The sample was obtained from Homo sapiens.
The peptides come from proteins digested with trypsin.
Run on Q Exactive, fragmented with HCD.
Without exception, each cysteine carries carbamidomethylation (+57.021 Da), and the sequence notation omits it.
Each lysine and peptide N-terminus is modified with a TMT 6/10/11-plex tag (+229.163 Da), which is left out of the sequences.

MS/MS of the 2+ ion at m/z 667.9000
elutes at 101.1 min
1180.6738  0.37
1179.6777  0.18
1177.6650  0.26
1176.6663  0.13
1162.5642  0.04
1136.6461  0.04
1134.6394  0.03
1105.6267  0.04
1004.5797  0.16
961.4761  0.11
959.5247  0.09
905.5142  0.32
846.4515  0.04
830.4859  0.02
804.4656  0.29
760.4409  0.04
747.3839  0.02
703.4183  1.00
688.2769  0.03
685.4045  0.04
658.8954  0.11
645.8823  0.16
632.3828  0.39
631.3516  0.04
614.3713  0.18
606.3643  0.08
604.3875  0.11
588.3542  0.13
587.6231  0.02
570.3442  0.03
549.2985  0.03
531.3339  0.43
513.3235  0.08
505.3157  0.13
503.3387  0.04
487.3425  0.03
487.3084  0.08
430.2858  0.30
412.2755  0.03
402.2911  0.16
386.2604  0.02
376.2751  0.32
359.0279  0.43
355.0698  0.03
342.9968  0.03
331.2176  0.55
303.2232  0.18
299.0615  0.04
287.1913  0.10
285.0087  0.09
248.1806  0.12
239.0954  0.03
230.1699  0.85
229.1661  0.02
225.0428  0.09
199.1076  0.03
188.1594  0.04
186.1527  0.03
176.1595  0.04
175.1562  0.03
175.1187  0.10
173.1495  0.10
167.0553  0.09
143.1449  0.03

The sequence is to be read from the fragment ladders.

Precursor m/z 667.9000, charge 2+, neutral mass 1333.785 Da.

The y series is read from the C-terminus and starts from water plus a proton (19.018):
y1 376.2751: +357.2573 = K(+229.16)
y2 505.3157: +129.0406 = E
y3 606.3643: +101.0486 = T
y4 703.4183: +97.0540 = P
y5 804.4656: +101.0473 = T
y6 905.5142: +101.0486 = T
y7 1004.5797: +99.0655 = V
How far from the last y ion to MH+? 330.21 = T with the terminal +229.16

b series, read from the N-terminus, beginning at a proton (1.007):
b1 331.2176: +330.2103 = T with the terminal +229.16
b2 430.2858: +99.0682 = V
b3 531.3339: +101.0481 = T
b4 632.3828: +101.0489 = T
b6 830.4859: +198.1031 = possibly P + T (order not shown)
b7 959.5247: +129.0388 = E
Last b -> MH+ - H2O (whole peptide): 357.26 = K(+229.16)

TVTTPTEK is the matched peptide, and its calculated mass is 1333.786 Da.

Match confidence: near certain
Peak labels: 376.2751 (y_1) | 505.3157 (y_2) | 606.3643 (y_3) | 703.4183 (y_4) | 804.4656 (y_5) | 905.5142 (y_6) | 1004.5797 (y_7) | 331.2176 (b_1) | 430.2858 (b_2) | 531.3339 (b_3) | 632.3828 (b_4) | 830.4859 (b_6) | 959.5247 (b_7) | 487.3084 (y_2-H2O) | 588.3542 (y_3-H2O) | 685.4045 (y_4-H2O) | 412.2755 (b_2-H2O) | 513.3235 (b_3-H2O) | 614.3713 (b_4-H2O) | 303.2232 (a_1) | 402.2911 (a_2) | 503.3387 (a_3) | 604.3875 (a_4) | 658.8954 (precursor-H2O++) | 199.1076 (internal TP) | 230.1699 (whole tag)